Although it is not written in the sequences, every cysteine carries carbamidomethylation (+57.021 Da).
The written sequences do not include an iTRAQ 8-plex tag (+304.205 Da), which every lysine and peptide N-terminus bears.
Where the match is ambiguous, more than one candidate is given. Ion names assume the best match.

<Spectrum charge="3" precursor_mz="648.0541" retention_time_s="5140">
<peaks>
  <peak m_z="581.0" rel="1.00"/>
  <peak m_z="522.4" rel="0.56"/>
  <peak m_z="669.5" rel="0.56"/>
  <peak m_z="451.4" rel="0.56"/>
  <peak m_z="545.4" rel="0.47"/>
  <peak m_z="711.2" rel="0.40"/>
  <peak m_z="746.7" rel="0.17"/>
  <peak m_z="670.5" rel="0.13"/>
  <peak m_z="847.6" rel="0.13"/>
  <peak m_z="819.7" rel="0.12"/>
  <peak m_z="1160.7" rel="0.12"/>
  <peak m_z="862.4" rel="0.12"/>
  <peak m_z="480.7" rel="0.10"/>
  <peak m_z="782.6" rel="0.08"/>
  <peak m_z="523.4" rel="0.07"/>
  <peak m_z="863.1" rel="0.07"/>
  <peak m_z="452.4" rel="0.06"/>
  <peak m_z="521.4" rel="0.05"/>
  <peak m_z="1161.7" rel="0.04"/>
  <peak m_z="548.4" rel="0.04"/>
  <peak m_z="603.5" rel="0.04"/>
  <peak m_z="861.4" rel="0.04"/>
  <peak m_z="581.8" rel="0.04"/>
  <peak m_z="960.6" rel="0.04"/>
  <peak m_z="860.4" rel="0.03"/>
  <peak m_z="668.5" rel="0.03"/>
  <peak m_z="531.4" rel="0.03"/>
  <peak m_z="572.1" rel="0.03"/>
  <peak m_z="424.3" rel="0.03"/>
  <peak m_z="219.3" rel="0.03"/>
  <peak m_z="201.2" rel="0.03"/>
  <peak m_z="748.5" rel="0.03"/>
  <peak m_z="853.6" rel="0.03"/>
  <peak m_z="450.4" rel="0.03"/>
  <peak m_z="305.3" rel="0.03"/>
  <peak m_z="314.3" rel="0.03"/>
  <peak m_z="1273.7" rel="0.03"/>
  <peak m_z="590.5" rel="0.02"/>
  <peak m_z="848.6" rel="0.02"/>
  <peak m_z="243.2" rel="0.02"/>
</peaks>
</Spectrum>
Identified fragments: 451.4 -> y1 +K | 522.4 -> y2 +A | 669.5 -> y3 +F | 782.6 -> y4 +L | 853.6 -> y5 +A | 548.4 -> y7^2+ +LE | 748.5 -> b4 | 847.6 -> b5 +V | 424.3 -> b5^2+ | 960.6 -> b6 +L | 480.7 -> b6^2+ | 545.4 -> b7^2+ +E | 1160.7 -> b8 +A | 581.0 -> b8^2+ | 1273.7 -> b9 +L | 711.2 -> b10^2+ +F | 746.7 -> b11^2+ +A | 572.1 -> b8-H2O^2+ | 452.4 -> y1 isotope | 523.4 -> y2 isotope | 670.5 -> y3 isotope | 848.6 -> b5 isotope | 1161.7 -> b8 isotope
Peptide call: SQLDVLEALFAK
Assignment confidence: almost certain, 99%
Also possible: -
Mods: only the fixed ones | Molecular formula: C75[13C]14H148N20[15N]2O25 | Calculated monoisotopic mass: 1941.1396 Da | Precursor mass error: +0.4 ppm | Bond coverage: 8 of 11 | From protein: Homeobox protein OTX1 (Otx1, Q63410) | Protein positions: 48-59 | Neutral mass: 1941.140 Da | Stretches of unproven order: S1-D4

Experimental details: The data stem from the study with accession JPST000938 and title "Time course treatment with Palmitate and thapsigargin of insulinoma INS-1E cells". Organism of origin: Rattus rattus. Recorded for this sample: material: INS-1E insulinoma cells; strain: INS-1E. Digestion was done with trypsin. Instrument used: LTQ Orbitrap Velos. Fragmentation used: CID. Fragments were measured at unit resolution, so match them within 0.5 m/z.